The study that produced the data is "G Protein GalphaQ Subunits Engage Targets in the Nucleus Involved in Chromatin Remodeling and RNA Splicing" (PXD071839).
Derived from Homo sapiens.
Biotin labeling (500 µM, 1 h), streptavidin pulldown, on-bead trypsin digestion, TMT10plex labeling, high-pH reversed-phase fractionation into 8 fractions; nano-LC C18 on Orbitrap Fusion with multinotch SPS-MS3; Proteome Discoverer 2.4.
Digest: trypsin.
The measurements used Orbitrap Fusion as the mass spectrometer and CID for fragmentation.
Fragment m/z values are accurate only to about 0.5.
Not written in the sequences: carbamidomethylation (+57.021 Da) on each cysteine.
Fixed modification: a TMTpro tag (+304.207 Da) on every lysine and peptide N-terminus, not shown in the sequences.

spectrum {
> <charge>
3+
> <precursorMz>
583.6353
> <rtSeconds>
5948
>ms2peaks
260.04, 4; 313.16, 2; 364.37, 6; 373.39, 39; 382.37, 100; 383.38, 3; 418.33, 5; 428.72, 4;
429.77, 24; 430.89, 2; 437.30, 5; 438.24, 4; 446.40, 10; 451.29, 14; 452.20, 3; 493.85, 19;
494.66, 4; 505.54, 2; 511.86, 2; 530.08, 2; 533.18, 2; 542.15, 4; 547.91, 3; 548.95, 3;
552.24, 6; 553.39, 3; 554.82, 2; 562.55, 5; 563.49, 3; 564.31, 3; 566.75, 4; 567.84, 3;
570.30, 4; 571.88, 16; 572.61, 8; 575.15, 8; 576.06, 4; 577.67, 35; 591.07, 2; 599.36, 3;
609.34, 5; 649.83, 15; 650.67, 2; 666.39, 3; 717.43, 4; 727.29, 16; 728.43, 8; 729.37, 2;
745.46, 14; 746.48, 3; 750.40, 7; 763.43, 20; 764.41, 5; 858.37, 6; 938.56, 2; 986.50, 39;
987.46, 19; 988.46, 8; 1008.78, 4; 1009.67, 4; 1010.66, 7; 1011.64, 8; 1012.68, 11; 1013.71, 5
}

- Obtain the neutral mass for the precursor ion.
  1747.884 Da, from (m/z − 1.00728) × 3.

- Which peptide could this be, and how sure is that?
  DCFMQPGGTK
How sure: very high, 99%

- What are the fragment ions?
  {"451.29": "y1+", "609.34": "y3+", "666.39": "y4+", "763.43": "y5+", "382.37": "y5++", "446.40": "y6++", "727.29": "b3+", "858.37": "b4+", "429.77": "b4++", "986.50": "b5+", "493.85": "b5++", "599.36": "b8++", "649.83": "b9++", "745.46": "y5-H2O+", "373.39": "y5-H2O++", "577.67": "precursor-H2O+++", "452.20": "y1+ isotope", "728.43": "b3+ isotope", "746.48": "y5-H2O+ isotope", "764.41": "y5+ isotope", "987.46": "b5+ isotope"}

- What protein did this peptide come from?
  Zinc finger CCHC domain-containing protein 17 (ZCCHC17, Q9NP64), residues 145 to 154.

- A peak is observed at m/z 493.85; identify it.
  m/z 493.85, ion b5++, the first 5 residues (DCFMQ), charge 2+.